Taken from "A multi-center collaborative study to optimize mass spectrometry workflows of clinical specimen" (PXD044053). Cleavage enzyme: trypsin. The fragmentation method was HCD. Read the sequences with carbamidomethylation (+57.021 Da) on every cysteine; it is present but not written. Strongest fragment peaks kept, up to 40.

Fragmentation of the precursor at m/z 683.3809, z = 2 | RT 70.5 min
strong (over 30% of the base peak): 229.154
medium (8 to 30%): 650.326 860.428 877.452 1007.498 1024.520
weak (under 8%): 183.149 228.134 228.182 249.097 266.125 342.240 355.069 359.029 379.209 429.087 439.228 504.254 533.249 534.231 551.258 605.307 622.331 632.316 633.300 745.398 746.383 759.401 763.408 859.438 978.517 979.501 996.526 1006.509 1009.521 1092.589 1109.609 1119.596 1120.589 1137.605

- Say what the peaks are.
  229.154 = y2 | 877.452 = b8 | 1024.520 = b9 | 1007.498 = b9-NH3 | 860.428 = b8-NH3 | 650.326 = b6 | 534.231 = b5-NH3 | 633.300 = b6-NH3 | 1137.605 = b10 | 763.408 = b7 | 859.438 = b8-H2O | 1006.509 = b9-H2O | 249.097 = b2-NH3 | 746.383 = b7-NH3 | 533.249 = b5-H2O | 996.526 = a9 | 379.209 = b3 | 266.125 = b2 | 1119.596 = b10-H2O | 504.254 = b9-NH3^2+ | 632.316 = b6-H2O | 439.228 = b8^2+ | 228.134 = int LN | 745.398 = b7-H2O | 1109.609 = a10 | 342.240 = y3 | 551.258 = b5 | 622.331 = a6

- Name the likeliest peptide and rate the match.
  QHLGDVLNFLPL
How sure: 99%
Alternatives: none found

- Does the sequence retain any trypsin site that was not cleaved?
  None present.

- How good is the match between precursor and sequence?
  By calculation the m/z is 683.3799, which means an error of +1.5 ppm.

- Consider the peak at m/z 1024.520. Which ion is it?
  m/z 1024.520 is due to b9, that is, the first 9 residues (QHLGDVLNF), charge 1+.